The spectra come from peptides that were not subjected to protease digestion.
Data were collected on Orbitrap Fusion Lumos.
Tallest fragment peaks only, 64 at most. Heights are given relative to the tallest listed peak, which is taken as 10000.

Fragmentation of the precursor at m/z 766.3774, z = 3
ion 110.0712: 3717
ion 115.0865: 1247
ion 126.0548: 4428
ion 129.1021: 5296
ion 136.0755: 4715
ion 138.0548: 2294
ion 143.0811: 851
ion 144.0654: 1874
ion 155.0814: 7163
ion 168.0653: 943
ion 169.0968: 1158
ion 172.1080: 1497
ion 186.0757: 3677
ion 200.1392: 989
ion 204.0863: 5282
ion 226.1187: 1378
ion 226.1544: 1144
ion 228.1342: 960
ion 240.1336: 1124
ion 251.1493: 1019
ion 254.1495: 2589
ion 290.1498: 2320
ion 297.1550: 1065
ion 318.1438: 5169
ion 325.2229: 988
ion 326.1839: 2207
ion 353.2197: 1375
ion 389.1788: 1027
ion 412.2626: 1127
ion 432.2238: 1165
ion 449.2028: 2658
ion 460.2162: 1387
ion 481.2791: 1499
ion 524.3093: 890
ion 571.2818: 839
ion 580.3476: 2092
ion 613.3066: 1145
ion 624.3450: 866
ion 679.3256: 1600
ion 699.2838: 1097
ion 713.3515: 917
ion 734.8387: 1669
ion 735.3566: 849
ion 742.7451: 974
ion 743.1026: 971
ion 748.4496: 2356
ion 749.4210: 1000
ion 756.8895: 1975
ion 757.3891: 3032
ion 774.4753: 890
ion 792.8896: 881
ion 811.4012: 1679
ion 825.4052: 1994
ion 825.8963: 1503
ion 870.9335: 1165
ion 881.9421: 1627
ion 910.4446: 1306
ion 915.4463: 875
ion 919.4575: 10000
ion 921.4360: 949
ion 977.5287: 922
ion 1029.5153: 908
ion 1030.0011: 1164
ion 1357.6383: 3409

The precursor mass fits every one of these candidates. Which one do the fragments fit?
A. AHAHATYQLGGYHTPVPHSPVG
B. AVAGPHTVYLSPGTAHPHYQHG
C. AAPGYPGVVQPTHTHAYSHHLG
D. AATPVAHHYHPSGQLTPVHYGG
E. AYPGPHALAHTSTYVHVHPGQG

Option C.

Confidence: 99%
Interpreted peaks:
110.07: imm H
115.09: a2
136.08: imm Y
143.08: b2
226.12: int(APG)
240.13: b3
254.15: int(PGV)
297.16: b4
318.14: int(PGY)
326.18: y3
353.22: int(PGVV)
389.18: int(APGY)
432.22: a5
460.22: b5
481.28: int(PGVVQ)
679.33: y12++
713.35: b8
734.84: y13-NH3++
757.39: b15++
792.89: b16++
870.93: y16++
910.44: y17-H2O++
919.46: y17++
921.44: y8
1029.52: y19++
1357.64: y12